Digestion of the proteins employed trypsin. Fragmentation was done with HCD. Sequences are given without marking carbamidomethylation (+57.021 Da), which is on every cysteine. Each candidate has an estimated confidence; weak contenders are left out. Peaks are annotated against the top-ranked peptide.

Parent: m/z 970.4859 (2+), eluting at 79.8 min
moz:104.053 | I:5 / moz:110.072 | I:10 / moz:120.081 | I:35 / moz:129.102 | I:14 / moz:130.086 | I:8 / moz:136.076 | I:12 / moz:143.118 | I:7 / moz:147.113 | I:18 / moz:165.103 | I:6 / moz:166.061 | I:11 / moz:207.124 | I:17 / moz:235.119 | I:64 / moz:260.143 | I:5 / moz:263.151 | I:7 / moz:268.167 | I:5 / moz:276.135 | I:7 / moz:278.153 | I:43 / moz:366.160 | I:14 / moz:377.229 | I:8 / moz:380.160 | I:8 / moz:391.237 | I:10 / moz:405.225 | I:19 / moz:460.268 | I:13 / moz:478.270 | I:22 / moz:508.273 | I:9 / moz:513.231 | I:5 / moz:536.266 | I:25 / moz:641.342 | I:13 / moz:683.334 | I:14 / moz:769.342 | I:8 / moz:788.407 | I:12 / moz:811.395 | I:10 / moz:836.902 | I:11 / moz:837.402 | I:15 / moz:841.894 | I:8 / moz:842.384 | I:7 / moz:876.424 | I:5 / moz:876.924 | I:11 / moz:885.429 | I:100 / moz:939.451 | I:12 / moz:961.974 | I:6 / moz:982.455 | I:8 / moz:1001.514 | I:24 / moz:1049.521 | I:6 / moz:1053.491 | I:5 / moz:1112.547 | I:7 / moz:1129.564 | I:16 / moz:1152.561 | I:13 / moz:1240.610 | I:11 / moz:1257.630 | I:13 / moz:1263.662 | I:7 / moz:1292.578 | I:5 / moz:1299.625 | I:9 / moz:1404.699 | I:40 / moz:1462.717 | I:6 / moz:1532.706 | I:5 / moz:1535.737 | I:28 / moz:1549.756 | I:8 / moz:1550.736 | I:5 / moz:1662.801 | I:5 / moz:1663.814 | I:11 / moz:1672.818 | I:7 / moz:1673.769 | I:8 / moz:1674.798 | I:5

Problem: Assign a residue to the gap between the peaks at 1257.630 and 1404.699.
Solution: The match is phenylalanine (F): gap 147.069, residue mass 147.068.

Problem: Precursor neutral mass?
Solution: 1938.957 Da [(m/z − 1.00728) × 2].

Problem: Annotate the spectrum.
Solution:
147.113,y(1) +K
278.153,y(2) +M
391.237,y(3) +I
478.270,y(4) +S
788.407,y(6) +FY
1001.514,y(9) +GGV
1129.564,y(10) +Q
1257.630,y(11) +Q
1404.699,y(12) +F
1535.737,y(13) +M
836.902,y(14) 2+ +H
885.429,y(15) 2+ +P
268.167,b(3) +GLP
405.225,b(4) +H
536.266,b(5) +M
683.334,b(6) +F
811.395,b(7) +Q
939.451,b(8) +Q
1053.491,b(10) +GG
1152.561,b(11) +V
1299.625,b(12) +F
1662.801,b(15) +YSI
129.102,y(1)-H2O
130.086,y(1)-NH3
260.143,y(2)-H2O
1112.547,y(10)-NH3
1240.610,y(11)-NH3
876.424,y(15)-H2O 2+
876.924,y(15)-NH3 2+
1532.706,b(14)-NH3
143.118,a(2)
377.229,a(4)
508.273,a(5)
961.974,p-NH3 2+
207.124,int PH-CO
235.119,int PH
276.135,int FQ
366.160,int PHM
513.231,int PHMF
769.342,int PHMFQQ
104.053,imm M
110.072,imm H
120.081,imm F
136.076,imm Y
837.402,y(14) 2+ isotope

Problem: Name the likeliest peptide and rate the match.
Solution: GLPHMFQQGGVFYSIMK (99%)

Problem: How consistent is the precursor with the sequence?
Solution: The deviation from the calculated m/z of 970.4815 is +4.5 ppm.

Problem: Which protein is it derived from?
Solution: Deubiquitinating protein VCPIP1 (VCPIP1, Q96JH7), residues 913 to 929.

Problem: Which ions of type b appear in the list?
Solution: b3, b4, b5, b6, b7, b8, b10, b11, b12 and b15.